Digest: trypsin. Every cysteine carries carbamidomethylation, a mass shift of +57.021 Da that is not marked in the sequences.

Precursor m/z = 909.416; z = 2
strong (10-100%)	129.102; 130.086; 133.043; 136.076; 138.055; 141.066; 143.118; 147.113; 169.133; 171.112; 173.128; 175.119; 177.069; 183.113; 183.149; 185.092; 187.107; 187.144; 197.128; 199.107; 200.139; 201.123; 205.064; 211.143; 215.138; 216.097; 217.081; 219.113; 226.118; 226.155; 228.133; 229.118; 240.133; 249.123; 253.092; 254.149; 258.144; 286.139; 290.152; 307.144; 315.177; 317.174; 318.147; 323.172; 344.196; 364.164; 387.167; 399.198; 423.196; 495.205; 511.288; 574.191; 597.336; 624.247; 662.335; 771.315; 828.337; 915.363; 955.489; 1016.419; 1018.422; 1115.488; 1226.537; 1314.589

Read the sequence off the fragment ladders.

The uncharged mass of the precursor at m/z 909.416 (2+) is 1816.817 Da.

We read the y series from the C-terminus, starting from water plus a proton (19.018):
y1 147.113: +128.095 = K
y2 307.144: +160.031 = C(+57.02)
y3 364.164: +57.020 = G
y4 495.205: +131.041 = M
y5 624.247: +129.042 = E
y6 771.315: +147.068 = F
y7 828.337: +57.022 = G
y8 915.363: +87.026 = S
y9 1016.419: +101.056 = T
y10 1115.488: +99.069 = V
y12 1314.589: +199.101 = possibly A + Q
Intact peptide (MH+) less the final y ion: 503.24 = unidentified residues

The b-ion series, read from the N-terminus, with a start of 1.007 (one proton):
b2 205.064: +204.057 = possibly G + M(+15.99)
b3 318.147: +113.083 = L/I

b 318.147 plus y 1314.589 differs from the neutral mass plus two protons by 186.10 = possibly W, or S + V

That gives {204.057}L{186.10}{199.101}VTSGFEMGCK; these steps do not settle the rest. L is written for L/I.

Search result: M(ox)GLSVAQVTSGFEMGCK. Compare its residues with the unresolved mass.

M(ox)G weighs 204.057, for the gap of 204.057.
SV weighs 186.100, for the gap of 186.10.
AQ weighs 199.096, for the gap of 199.101.
The whole peptide comes to 1816.816 Da, against 1816.817 measured.

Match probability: 0.99
Explained peaks: y1+ at 147.113 | y2+ at 307.144 | y3+ at 364.164 | y4+ at 495.205 | y5+ at 624.247 | y6+ at 771.315 | y7+ at 828.337 | y8+ at 915.363 | y9+ at 1016.419 | y10+ at 1115.488 | y12+ at 1314.589 | b2+ at 205.064 | b3+ at 318.147 | y1-H2O+ at 129.102 | y1-NH3+ at 130.086 | b2-CH4SO+ at 141.066 | b3-CH4SO+ at 254.149 | b4-H2O+ at 387.167 | b6-CH4SO+ at 511.288 | a2+ at 177.069 | a3+ at 290.152 | int GL-CO at 143.118 | int GL at 171.112 | int LS-CO at 173.128 | int LS-H2O at 183.113 | int SV at 187.107 | int QV-CO at 200.139 | int LS at 201.123 | int QV at 228.133 | int GLS-H2O at 240.133 | int GLS at 258.144 | immonium C(cam) at 133.043